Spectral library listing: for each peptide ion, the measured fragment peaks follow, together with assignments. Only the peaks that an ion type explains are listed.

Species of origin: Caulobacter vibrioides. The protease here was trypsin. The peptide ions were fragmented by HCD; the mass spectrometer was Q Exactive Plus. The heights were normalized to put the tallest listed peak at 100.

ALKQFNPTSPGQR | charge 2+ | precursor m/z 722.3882
BEGIN PEAKS
157.133 ... 18.3 a2
175.119 ... 12.2 y1
185.128 ... 9.3 b2
423.273 ... 15.5 b4-H2O
441.280 ... 35.9 b4
457.251 ... 44.6 y4
588.347 ... 12.1 b5
630.326 ... 36.2 y11^2
742.383 ... 100.0 y7
856.430 ... 59.0 y8
1003.494 ... 63.1 y9
1131.559 ... 60.0 y10
END PEAKS
Confidence: 99%